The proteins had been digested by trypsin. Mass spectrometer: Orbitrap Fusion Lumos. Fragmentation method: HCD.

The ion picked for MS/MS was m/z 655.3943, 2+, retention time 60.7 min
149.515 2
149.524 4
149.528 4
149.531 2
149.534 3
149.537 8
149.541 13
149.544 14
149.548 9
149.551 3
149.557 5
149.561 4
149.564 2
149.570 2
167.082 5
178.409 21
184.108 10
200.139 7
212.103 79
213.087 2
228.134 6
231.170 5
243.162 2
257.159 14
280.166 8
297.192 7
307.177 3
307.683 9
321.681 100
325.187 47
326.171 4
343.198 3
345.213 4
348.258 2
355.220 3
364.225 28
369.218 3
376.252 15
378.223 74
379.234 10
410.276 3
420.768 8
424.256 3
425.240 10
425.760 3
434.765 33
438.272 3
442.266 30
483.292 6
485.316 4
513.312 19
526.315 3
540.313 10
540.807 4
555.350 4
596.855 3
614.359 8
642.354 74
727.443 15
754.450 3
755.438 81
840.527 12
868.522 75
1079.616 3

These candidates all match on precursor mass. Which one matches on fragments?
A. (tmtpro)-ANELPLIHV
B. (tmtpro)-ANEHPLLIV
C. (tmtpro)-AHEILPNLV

It is C, (tmtpro)-AHEILPNLV. The b and y ions that match come to 2 for A, 5 for B and 15 for C.

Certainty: secure, 99%
Peak identities: 755.438 [b4+]; 212.103 [int(PN)]; 868.522 [b5+]; 378.223 [b4++]; 642.354 [b3+]; 325.187 [int(LPN)]; 434.765 [b5++]; 442.266 [y4+]; 513.312 [b2+]; 727.443 [a4+]; 376.252 [b1+]; 840.527 [a5+]; 425.240 [y4-NH3+]; 184.108 [int(PN-CO)]; 540.313 [b7++]; 614.359 [a3+]; 200.139 [int(NL-CO)]; 228.134 [int(NL)]; 483.292 [b6++]; 231.170 [y2+]; 555.350 [y5+]; 485.316 [a2+]; 345.213 [y3+]; 596.855 [b8++]; 425.760 [b5-H2O++]; 438.272 [int(ILPN)]; 1079.616 [b7+]; 424.256 [y4-H2O+]; 369.218 [b4-H2O++]; 348.258 [a1+]